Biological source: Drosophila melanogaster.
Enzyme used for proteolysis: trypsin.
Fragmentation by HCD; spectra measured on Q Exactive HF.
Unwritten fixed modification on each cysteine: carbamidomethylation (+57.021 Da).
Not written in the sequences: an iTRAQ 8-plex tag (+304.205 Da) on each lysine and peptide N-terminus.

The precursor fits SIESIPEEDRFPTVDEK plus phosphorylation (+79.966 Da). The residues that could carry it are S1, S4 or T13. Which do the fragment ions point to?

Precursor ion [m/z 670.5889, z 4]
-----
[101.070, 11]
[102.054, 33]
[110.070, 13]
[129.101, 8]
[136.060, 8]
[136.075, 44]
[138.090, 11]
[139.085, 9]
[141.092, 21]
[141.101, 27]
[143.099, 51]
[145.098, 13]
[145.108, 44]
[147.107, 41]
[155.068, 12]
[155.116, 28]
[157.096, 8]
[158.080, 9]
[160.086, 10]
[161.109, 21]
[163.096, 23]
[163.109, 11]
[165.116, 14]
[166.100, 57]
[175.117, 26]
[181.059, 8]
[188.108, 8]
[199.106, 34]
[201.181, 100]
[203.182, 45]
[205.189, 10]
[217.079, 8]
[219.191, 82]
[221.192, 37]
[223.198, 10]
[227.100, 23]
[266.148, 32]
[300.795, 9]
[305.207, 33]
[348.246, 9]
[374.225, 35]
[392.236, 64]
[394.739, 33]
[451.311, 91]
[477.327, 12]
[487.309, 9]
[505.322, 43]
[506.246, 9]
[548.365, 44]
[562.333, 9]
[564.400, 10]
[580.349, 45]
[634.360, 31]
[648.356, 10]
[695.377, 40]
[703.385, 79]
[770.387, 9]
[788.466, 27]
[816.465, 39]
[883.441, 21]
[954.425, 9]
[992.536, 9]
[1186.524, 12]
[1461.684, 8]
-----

The modification is on S4: SIES[+79.9663]IPEEDRFPTVDEK. Supporting ion data: b1 at 392.236, b2 at 505.322 and b3 at 634.360. Fit: S4, not S1. The modification must be on S4, not on T13, to fit y8^2 at 648.356, y12^2 at 883.441 and y6 at 992.536.

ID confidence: high
Labelled peaks: 102.054 -> imm E; 305.207 -> intact tag; 392.236 -> b1; 451.311 -> y1; 477.327 -> a2; 487.309 -> b2-18; 505.322 -> b2; 580.349 -> y2; 634.360 -> b3; 648.356 -> y8^2; 695.377 -> y3; 703.385 -> b4-98; 770.387 -> y10^2; 816.465 -> b5-98; 883.441 -> y12^2; 992.536 -> y6